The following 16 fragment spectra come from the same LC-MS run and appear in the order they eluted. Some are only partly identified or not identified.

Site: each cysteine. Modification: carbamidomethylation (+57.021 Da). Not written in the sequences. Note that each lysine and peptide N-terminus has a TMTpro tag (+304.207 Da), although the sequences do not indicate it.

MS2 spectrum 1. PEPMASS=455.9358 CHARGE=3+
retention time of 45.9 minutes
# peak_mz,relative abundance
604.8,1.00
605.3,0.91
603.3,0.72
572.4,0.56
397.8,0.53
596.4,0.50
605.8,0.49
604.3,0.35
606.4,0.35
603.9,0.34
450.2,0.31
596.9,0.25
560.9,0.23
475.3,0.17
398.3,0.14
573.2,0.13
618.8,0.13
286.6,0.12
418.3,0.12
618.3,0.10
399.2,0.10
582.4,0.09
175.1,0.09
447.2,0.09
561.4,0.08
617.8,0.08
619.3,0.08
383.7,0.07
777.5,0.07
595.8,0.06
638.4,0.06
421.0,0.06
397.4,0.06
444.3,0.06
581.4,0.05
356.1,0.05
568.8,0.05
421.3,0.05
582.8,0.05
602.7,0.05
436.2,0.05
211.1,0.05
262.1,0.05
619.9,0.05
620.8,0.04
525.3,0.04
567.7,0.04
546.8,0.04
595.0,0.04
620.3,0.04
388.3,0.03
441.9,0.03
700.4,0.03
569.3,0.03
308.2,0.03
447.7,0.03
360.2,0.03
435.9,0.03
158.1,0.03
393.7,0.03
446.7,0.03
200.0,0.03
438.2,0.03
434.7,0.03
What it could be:
#1 LGYRPSAAAR	0.95
Mods: only the fixed ones
Theoretical neutral mass: 1364.7849 Da
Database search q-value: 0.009
Annotation: 158.1 [y1-NH3], 175.1 [y1], 286.6 [y6++], 388.3 [y4], 397.8 [b4++], 418.3 [b1], 450.2 [p-H2O+++], 475.3 [b2 or y5], 525.3 [b7++], 560.9 [b8++], 572.4 [y6], 573.2 [y6 iso1], 596.4 [b9++], 638.4 [b3], 777.5 [b4-NH3]

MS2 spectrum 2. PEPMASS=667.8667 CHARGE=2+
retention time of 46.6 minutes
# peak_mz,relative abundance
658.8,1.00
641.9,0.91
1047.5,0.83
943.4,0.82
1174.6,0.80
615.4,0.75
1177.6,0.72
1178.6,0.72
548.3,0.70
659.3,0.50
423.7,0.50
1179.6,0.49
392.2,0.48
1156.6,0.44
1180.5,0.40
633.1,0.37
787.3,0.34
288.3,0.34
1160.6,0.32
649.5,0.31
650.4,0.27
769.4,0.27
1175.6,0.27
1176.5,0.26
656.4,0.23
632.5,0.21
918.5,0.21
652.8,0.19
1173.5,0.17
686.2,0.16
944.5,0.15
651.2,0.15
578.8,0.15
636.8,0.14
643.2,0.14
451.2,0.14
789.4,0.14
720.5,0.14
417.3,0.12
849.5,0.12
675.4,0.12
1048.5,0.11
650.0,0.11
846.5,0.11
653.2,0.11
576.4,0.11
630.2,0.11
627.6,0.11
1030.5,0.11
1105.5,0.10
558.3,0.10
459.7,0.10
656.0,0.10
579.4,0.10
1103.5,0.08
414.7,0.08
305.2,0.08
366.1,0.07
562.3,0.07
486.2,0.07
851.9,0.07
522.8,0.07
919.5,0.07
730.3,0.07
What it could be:
#1 SPSVNEELR	0.95
Mods: only the fixed ones
Theoretical neutral mass: 1333.7162 Da
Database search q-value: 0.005
Annotation: 288.3 [y2], 392.2 [b1], 417.3 [y3], 423.7 [y7++], 548.3 [a3], 558.3 [b3-H2O], 576.4 [b3], 658.8 [p-H2O++], 675.4 [b4], 789.4 [b5], 846.5 [y7], 918.5 [b6], 919.5 [b6 iso1], 943.4 [y8], 944.5 [y8 iso1], 1030.5 [b7-NH3], 1047.5 [b7], 1048.5 [b7 iso1], 1160.6 [b8]

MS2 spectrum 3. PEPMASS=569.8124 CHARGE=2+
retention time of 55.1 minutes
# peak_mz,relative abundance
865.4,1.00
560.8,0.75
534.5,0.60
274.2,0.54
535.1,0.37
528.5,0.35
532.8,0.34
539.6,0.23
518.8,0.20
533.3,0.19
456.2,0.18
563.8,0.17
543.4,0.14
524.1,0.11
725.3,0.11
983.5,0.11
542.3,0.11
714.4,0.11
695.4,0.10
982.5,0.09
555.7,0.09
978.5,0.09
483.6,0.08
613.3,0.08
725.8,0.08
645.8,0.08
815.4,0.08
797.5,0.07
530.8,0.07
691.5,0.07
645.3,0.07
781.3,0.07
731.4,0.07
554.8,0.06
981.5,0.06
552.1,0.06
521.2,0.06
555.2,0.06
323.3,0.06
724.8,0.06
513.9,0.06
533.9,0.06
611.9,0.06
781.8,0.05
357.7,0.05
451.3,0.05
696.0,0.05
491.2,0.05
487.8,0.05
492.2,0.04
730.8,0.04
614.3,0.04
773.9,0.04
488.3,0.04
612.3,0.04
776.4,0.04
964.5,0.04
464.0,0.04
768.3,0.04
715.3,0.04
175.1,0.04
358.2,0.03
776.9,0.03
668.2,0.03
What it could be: unknown

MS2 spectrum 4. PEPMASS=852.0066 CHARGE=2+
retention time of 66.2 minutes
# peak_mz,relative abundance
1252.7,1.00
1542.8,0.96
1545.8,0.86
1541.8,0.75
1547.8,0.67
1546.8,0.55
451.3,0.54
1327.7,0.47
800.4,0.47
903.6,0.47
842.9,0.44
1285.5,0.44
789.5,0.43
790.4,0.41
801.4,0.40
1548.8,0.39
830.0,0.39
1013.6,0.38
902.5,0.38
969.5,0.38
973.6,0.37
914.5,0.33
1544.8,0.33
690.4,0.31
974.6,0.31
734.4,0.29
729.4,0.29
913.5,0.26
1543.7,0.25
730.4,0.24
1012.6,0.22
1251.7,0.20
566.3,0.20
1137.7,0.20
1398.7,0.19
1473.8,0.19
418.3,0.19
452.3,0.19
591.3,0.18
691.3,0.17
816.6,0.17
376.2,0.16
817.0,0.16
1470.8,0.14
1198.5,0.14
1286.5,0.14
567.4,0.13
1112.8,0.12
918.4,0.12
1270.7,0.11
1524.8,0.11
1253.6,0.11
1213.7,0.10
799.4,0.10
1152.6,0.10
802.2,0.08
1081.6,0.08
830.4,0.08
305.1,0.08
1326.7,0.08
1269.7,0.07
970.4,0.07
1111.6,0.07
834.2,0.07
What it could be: no confident match

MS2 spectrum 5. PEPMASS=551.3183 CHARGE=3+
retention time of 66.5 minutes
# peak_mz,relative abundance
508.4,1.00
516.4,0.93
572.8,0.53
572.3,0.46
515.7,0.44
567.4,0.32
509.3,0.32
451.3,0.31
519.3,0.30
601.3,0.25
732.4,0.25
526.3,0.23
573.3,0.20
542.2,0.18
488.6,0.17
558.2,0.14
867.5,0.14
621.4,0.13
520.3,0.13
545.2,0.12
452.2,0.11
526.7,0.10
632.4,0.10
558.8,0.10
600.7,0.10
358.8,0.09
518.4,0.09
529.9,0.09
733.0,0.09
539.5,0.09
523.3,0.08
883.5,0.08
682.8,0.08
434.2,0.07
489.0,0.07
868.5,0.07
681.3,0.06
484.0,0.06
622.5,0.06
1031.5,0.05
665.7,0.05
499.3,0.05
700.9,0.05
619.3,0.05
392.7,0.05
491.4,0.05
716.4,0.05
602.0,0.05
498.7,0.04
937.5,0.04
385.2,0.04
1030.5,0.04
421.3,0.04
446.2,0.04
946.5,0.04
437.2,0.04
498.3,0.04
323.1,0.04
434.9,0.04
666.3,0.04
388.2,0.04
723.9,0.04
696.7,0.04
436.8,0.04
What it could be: unassigned

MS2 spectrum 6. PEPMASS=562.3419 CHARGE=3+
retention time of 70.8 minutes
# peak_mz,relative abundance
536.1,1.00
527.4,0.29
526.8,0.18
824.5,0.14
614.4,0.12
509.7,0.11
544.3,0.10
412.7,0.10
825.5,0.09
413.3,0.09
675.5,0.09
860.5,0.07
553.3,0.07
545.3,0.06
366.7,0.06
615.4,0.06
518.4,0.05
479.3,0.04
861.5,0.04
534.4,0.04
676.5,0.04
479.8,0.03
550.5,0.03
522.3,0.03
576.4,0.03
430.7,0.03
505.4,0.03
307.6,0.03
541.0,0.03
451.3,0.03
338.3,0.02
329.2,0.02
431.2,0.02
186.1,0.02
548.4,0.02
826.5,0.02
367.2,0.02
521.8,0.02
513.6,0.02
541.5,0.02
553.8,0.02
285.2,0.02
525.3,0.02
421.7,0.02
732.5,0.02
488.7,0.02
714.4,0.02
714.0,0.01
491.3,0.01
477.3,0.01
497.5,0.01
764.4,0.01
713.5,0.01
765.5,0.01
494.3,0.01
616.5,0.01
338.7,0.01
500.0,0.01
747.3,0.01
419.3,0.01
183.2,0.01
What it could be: unassigned

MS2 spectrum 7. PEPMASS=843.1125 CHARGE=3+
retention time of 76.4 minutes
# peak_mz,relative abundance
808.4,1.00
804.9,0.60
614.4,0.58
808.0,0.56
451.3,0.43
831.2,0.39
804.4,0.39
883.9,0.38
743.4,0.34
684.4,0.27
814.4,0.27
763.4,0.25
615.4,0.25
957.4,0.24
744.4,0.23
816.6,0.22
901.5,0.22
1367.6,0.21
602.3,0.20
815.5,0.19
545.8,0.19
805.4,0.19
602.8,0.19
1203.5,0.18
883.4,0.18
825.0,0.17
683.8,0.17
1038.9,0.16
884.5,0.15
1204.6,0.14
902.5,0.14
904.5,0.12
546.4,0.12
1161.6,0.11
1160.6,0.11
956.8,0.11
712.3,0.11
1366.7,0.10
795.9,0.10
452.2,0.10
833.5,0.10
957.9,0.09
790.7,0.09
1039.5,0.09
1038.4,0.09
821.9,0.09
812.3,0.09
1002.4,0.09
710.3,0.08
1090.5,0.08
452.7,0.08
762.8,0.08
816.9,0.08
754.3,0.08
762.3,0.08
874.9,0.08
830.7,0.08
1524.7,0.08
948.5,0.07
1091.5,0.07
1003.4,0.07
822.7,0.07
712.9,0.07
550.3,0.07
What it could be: no peptide assigned

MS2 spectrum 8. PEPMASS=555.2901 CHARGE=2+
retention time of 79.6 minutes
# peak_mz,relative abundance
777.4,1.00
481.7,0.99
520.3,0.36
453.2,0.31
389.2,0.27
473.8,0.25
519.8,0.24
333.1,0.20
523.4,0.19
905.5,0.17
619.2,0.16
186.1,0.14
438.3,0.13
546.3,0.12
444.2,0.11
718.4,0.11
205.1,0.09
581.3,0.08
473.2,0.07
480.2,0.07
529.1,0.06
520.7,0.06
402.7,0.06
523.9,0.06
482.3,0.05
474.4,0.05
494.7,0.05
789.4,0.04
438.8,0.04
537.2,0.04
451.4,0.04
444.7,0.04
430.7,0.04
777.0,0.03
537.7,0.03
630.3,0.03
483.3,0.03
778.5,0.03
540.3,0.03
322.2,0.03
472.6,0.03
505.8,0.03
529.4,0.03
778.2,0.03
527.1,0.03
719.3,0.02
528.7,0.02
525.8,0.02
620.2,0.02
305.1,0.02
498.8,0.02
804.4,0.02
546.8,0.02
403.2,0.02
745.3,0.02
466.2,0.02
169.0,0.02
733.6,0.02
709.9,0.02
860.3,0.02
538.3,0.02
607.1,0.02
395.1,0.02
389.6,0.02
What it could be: no reliable match

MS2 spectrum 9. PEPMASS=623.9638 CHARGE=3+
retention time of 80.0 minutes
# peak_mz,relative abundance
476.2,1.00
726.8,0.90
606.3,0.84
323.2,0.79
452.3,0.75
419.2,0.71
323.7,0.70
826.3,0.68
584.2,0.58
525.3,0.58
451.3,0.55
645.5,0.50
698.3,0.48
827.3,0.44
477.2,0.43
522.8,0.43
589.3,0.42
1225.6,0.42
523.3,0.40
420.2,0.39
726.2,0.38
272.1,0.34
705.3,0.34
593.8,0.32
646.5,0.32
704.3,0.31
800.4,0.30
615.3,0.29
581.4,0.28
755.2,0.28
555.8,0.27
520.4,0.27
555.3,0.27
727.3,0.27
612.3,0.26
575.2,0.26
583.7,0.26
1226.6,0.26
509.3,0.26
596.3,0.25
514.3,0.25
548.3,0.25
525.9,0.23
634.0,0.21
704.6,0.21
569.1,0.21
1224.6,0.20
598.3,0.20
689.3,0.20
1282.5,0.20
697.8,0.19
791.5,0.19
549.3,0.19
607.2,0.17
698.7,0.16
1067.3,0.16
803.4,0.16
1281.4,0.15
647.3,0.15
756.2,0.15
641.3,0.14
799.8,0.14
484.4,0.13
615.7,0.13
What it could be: no peptide assigned

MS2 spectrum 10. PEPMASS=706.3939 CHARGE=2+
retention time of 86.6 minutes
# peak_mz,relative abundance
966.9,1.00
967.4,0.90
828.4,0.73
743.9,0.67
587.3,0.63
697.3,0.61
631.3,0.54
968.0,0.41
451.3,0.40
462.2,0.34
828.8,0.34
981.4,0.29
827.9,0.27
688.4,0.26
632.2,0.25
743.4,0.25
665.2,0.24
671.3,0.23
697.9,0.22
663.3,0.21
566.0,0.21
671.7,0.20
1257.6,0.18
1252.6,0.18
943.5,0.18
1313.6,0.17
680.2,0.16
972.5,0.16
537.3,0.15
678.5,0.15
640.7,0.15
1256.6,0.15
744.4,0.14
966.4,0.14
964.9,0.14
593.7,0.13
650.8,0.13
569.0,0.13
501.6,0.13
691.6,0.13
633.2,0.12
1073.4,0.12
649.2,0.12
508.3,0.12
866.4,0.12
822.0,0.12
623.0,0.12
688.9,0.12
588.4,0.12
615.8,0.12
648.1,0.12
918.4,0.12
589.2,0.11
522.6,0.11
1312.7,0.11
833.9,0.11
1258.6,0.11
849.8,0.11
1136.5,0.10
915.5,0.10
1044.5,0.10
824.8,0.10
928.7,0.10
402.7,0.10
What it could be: unknown

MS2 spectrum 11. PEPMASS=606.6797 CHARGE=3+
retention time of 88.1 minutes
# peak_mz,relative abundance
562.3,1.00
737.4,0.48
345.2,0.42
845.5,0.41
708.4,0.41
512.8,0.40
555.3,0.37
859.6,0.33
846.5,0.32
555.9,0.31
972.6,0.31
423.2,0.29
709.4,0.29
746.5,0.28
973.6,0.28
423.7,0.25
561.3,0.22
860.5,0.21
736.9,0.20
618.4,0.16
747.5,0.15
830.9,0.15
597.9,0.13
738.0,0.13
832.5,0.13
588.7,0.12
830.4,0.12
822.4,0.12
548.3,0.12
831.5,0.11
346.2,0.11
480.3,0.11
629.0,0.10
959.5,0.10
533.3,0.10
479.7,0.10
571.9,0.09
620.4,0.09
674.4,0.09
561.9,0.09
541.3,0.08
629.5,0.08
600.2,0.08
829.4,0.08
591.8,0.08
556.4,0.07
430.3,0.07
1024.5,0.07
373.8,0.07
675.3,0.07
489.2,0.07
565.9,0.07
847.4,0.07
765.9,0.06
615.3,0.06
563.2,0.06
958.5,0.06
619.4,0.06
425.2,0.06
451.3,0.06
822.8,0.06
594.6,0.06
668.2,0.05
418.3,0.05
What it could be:
#1 LAEAGLLHFTDGLR at M+1	0.90
Mods: only the fixed ones
Theoretical neutral mass: 1816.0168 Da
Annotation: 345.2 [y3], 418.3 [b1], 423.2 [y7++], 479.7 [y8++], 489.2 [b2], 555.3 [b8++], 561.3 [y5], 618.4 [b3], 619.4 [b3 iso1], 629.0 [b9++], 708.4 [y6], 737.4 [b11++], 746.5 [b5], 747.5 [b5 iso1], 845.5 [y7], 859.6 [b6], 860.5 [b6 iso1], 958.5 [y8], 972.6 [b7]

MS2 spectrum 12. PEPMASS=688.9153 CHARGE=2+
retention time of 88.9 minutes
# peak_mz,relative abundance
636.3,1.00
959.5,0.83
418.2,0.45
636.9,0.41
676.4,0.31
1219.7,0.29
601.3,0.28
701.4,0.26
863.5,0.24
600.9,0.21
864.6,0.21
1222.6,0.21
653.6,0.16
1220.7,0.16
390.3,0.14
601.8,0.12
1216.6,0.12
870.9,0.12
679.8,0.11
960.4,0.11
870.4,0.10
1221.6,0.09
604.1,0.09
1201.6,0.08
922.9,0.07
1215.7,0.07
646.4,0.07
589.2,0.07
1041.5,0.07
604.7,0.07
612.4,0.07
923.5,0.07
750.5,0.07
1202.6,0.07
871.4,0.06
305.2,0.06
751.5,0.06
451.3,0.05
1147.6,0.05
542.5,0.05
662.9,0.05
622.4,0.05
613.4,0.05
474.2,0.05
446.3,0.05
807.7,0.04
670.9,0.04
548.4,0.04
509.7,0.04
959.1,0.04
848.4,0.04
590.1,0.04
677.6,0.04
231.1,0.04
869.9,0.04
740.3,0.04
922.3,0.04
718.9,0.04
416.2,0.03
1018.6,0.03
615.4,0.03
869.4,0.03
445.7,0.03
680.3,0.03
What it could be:
#1 LPADFVALAR	0.70
Annotation: 390.3 [a1], 418.2 [b1], 676.4 [y6], 677.6 [y6 iso1], 679.8 [p-H2O++], 701.4 [b4], 848.4 [b5], 959.5 [y9], 960.4 [y9 iso1], 1018.6 [b7]

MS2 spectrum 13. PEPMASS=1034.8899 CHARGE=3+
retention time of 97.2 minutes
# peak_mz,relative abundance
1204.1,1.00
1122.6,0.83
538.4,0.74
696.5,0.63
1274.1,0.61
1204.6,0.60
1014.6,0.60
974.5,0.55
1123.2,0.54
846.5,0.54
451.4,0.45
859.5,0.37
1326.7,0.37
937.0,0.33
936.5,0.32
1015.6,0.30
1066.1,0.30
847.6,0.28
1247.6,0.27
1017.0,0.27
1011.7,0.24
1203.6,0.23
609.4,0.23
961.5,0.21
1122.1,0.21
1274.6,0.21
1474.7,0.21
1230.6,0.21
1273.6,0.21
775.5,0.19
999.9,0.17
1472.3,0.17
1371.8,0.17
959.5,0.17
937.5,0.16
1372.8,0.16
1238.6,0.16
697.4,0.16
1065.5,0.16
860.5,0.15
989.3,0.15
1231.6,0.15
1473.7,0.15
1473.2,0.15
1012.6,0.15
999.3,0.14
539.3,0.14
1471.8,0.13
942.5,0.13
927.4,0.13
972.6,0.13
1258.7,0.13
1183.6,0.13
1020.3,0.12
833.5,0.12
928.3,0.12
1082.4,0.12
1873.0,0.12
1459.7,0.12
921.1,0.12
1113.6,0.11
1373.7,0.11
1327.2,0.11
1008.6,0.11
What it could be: not identified

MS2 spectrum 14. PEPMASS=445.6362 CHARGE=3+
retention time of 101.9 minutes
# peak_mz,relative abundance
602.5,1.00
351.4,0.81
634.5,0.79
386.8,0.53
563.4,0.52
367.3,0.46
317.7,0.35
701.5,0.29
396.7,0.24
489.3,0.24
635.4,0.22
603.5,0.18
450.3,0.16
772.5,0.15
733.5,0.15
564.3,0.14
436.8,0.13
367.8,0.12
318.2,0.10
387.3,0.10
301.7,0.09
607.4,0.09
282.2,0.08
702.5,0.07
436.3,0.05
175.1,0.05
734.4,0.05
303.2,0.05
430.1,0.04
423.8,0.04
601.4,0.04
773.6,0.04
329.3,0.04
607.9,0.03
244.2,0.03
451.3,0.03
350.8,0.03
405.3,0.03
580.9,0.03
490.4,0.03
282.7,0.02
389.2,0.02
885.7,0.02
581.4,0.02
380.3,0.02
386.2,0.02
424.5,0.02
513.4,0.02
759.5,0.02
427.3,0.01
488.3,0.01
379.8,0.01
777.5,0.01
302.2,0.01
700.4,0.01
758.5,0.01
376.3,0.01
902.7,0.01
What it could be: no peptide assigned

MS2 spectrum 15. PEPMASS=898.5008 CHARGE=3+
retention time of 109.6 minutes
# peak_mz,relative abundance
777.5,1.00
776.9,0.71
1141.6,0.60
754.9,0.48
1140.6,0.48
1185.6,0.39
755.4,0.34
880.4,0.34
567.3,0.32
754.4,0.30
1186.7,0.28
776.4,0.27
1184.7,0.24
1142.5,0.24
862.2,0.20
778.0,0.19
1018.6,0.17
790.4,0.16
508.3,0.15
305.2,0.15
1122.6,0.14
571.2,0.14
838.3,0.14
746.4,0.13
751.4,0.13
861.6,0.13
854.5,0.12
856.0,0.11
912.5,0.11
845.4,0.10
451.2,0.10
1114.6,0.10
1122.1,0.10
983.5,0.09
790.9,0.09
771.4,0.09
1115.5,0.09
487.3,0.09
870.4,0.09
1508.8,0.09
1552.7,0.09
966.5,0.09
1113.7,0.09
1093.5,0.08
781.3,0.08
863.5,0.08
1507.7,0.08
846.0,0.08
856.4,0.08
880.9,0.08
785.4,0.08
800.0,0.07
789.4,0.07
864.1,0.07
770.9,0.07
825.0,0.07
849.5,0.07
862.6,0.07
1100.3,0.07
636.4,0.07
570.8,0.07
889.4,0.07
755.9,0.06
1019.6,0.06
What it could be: unidentified

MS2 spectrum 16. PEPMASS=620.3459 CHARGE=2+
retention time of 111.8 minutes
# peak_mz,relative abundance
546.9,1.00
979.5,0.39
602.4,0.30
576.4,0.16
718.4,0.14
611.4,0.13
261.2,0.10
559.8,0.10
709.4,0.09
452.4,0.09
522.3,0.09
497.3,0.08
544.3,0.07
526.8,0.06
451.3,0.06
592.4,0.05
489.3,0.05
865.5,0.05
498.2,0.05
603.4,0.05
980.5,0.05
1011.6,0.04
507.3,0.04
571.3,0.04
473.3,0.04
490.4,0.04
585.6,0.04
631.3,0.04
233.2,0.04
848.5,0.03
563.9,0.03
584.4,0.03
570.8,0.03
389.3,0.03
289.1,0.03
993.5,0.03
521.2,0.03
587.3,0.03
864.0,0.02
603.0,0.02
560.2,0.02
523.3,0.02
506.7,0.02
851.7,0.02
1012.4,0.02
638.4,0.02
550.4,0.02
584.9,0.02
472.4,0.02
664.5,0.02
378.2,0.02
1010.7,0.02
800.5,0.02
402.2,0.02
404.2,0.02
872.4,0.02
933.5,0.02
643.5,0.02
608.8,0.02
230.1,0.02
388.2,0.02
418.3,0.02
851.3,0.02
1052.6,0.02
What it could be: no confident match

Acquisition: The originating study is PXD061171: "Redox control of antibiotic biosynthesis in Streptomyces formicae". Organism(s): Streptomyces formicae. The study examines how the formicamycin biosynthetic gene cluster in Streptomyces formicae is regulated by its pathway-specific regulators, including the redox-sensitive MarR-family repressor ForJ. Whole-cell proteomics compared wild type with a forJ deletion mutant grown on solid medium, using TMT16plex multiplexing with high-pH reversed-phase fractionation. The sample: material: whole-cell biomass; medium: SFM agar; time: 5 days growth. Protease used: trypsin. Measured on Orbitrap Eclipse (CID). Fragment masses are of low resolution, good to about 0.5 m/z.